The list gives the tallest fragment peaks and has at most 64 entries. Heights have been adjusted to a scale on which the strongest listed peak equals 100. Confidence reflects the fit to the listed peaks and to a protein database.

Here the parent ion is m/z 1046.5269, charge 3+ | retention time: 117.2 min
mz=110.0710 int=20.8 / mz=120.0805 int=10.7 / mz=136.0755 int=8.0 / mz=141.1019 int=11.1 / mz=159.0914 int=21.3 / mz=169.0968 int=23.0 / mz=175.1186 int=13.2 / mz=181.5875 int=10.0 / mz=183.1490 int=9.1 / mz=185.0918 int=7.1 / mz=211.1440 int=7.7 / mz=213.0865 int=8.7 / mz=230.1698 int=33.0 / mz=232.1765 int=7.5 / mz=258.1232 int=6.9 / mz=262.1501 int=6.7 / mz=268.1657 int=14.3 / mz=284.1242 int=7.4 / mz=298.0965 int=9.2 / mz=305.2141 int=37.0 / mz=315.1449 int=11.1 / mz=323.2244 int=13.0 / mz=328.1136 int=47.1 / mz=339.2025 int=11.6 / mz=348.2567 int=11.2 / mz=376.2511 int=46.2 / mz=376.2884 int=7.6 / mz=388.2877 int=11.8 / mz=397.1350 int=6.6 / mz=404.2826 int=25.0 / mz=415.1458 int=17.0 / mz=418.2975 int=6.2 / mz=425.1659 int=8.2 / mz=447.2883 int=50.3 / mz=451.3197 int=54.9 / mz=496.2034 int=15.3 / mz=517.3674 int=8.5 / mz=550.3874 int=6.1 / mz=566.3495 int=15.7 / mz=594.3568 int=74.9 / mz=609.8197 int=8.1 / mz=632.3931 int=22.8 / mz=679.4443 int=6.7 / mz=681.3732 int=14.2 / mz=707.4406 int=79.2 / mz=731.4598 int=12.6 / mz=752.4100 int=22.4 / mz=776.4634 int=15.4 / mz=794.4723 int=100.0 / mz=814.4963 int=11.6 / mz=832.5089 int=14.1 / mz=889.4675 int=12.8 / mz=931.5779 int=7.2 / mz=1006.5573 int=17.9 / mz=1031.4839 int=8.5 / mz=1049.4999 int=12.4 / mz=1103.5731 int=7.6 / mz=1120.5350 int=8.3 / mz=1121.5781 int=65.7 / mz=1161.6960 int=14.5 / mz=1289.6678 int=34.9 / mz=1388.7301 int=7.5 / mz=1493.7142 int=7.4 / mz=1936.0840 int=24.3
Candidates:
1. (+304.21)-AAFLSPDDPAVWAGLMAAC(+57.02)HADDK(+304.21): 0.99
Mods: a TMTpro tag on the N-terminus, carbamidomethylation on C19 and a TMTpro tag on K24 | Elemental formula: C127[13C]14H215N31[15N]4O41S2 | Monoisotopic mass: 3136.5607 Da | Precursor mass error: -0.6 ppm | Explained intensity: 75% | Cleavages seen: 16 of 23 | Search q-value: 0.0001 | Precursor neutral mass: 3136.559 Da
Peak annotations:
- 110.0710: H immonium
- 120.0805: F immonium
- 141.1019: int PA-CO
- 159.0914: W immonium
- 169.0968: int PA
- 185.0918: int SP
- 213.0865: int PD
- 258.1232: int WA
- 268.1657: int PAV
- 284.1242: int DPA
- 298.0965: int C(+57.02)H
- 305.2141: tag ion
- 315.1449: int WAG
- 328.1136: int PDD
- 348.2567: a1+
- 376.2511: b1+
- 415.1458: int SPDD
- 425.1659: int PDDP
- 447.2883: b2+
- 451.3197: y1+
- 496.2034: int PDDPA
- 566.3495: y2+
- 594.3568: b3+
- 679.4443: a4+
- 681.3732: y3+
- 707.4406: b4+
- 752.4100: y4+
- 776.4634: b5-H2O+
- 794.4723: b5+
- 889.4675: y5+
- 1006.5573: b7+
- 1031.4839: y6-H2O+
- 1049.4999: y6+
- 1103.5731: b8-H2O+
- 1120.5350: y7+
- 1121.5781: b8+
- 1289.6678: b10+
- 1388.7301: b11+

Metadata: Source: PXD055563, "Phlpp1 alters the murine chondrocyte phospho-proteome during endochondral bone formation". Derived from Mus musculus. Peptides were generated by digestion with trypsin. MS used: Orbitrap Fusion Lumos.